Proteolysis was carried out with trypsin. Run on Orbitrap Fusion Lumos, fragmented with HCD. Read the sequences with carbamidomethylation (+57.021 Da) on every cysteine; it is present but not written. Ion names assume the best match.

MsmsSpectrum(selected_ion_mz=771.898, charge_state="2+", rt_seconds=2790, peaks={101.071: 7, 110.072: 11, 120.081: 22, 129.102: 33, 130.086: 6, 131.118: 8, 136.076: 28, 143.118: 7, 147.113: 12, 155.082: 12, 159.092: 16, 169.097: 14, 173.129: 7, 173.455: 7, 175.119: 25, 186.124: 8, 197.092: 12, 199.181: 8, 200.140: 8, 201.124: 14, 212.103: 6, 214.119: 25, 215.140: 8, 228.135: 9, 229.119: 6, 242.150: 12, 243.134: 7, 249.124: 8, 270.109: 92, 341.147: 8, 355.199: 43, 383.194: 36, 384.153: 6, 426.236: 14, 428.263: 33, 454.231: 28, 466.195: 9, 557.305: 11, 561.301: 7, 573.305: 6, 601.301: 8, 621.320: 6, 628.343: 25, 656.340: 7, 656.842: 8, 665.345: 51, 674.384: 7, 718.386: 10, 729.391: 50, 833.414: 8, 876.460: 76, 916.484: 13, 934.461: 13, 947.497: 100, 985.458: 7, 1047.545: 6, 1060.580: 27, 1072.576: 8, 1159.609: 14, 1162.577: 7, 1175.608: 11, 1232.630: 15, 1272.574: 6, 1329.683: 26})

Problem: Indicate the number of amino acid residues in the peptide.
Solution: 15 residues.

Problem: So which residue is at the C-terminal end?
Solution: R (arginine).

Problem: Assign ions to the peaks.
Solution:
y9+	947.50
int. PGD	270.11
y8+	876.46
y13++	665.35
y7+	729.39
int. PGDI	383.19
y4+	428.26
int. PGDIA	454.23
y10+	1060.58
y13+	1329.68
y1+	175.12
y6+	628.34
b2+	214.12
immonium F	120.08
y12+	1232.63
int. DI-CO	201.12
int. PG	155.08
b2-NH3+	197.09
y5+	557.31
y11+	1175.61
b5-NH3+	466.20
y13-H2O++ 13C	656.84
int. PGDIAF	601.30
int. FT	249.12
a2+	186.12
y13-H2O++	656.34
int. DI	229.12
int. NPGD	384.15
int. NP	212.10

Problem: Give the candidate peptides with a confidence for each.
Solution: VNPGDIAFTAEGPVR
P(correct): 0.99

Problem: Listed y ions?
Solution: y1, y4, y5, y6, y7, y8, y9, y10, y11, y12 and y13.

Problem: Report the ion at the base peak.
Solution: You are looking at y9+ at m/z 947.497, which corresponds to the last 9 residues (AFTAEGPVR), charge 1+.

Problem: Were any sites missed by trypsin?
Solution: No site was missed.

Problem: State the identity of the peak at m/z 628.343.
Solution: The signal at m/z 628.343 corresponds to y6+, namely the last 6 residues (AEGPVR), charge 1+.